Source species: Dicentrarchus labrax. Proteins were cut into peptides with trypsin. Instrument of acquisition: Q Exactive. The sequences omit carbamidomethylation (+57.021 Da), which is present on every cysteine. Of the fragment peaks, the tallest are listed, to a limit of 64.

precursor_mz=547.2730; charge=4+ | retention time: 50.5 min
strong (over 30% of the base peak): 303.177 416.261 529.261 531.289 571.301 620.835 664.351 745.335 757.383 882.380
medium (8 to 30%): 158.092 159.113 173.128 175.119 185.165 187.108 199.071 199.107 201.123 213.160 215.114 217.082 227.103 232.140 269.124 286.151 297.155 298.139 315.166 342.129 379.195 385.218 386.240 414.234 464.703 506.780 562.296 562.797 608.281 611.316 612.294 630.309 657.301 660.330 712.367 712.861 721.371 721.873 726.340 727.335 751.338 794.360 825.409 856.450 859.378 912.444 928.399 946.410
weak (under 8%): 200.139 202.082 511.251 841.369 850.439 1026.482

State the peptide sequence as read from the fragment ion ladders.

The precursor m/z of 547.2730 at charge 4+ translates to a neutral mass of 2185.063 Da.

y ions in order from the C-terminus, measured from water plus a proton (19.018):
y1 175.119: +156.101 = R
y2 232.140: +57.021 = G
y3 303.177: +71.037 = A
y4 416.261: +113.084 = L/I
y5 531.289: +115.028 = D
y6 660.330: +129.041 = E
y7 757.383: +97.053 = P
y8 856.450: +99.067 = V
Gap from the last y ion to MH+: 1329.62 = unidentified residues

b fragments, read from the N-terminus, starting with one proton (1.007):
b2 200.139: +199.132 = a gap (could be A + K, in either order)
b3 315.166: +115.027 = D
b4 414.234: +99.068 = V
b5 529.261: +115.027 = D
b6 630.309: +101.048 = T
b7 745.335: +115.026 = D
b8 859.378: +114.043 = N
b9 946.410: +87.032 = S

From b 946.410, y 856.450 and the neutral mass: 384.22 = unidentified residues

Putting the steps together: [199.132 Da]DVDTDNS[384.22 Da]VPEDLAGR. This is not a full sequence. Each L may be isoleucine.

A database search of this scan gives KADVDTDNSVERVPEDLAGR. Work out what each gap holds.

KA weighs 199.132, for the gap of 199.132.
VER weighs 384.212, for the gap of 384.22.
Calculated mass 2185.061 Da; observed 2185.063 Da.

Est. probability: 0.99
Annotation: [(571.301, "y10++"), (416.261, "y4"), (620.835, "y11++"), (303.177, "y3"), (531.289, "y5"), (757.383, "y7"), (664.351, "y12++"), (745.335, "b7"), (529.261, "b5"), (721.873, "y13++ isotope"), (175.119, "y1"), (414.234, "b4"), (721.371, "y13++"), (506.780, "y9++"), (562.797, "y10-H2O++ isotope"), (859.378, "b8"), (158.092, "y1-NH3"), (232.140, "y2"), (315.166, "b3"), (342.129, "int. PED"), (562.296, "y10-H2O++"), (856.450, "y8"), (660.330, "y6"), (630.309, "b6"), (712.861, "y13-NH3++"), (286.151, "y3-NH3"), (928.399, "b9-H2O"), (159.113, "int. SV-CO"), (217.082, "int. DT"), (612.294, "b6-H2O"), (379.195, "y7++"), (215.114, "y2-NH3"), (199.107, "b4-NH3++"), (187.108, "int. SV"), (946.410, "b9"), (386.240, "a4"), (385.218, "int. VER"), (464.703, "b9-H2O++"), (712.367, "y13-H2O++"), (297.155, "b3-H2O"), (657.301, "b12-NH3++"), (227.103, "int. PE"), (298.139, "b3-NH3"), (199.071, "int. DT-H2O"), (200.139, "b2"), (841.369, "b8-H2O"), (511.251, "b5-H2O"), (202.082, "int. NS")]